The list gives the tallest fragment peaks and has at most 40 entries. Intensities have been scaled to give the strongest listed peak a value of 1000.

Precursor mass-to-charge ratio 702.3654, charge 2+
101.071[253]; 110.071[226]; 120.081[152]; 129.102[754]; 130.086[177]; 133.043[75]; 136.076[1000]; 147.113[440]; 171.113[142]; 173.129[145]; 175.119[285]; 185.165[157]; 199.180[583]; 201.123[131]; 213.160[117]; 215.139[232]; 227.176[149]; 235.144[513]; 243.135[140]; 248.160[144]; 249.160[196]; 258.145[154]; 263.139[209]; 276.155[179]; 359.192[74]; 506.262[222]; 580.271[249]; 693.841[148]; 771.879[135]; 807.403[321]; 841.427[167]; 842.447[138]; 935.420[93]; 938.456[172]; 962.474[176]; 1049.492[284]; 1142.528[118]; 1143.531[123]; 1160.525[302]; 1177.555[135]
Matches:
- LIQNNDTVMVEK (prob. 90%)
Molecular formula: C59H102N16O21S | Monoisotopic mass: 1402.7126 Da | Error: +2.6 ppm | Cleavages seen: 5 of 11 | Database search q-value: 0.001 | Neutral mass: 1402.716 Da
Annotation:
  147.113 y1
  276.155 y2
  506.262 y4
  1049.492 y9
  1177.555 y10
  227.176 b2
  129.102 y1-18
  130.086 y1-17
  258.145 y2-18
  1160.525 y10-17
  580.271 y10-18^2
  199.180 a2
  693.841 parent-17^2
  101.071 immonium Q

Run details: Enzyme used for proteolysis: trypsin.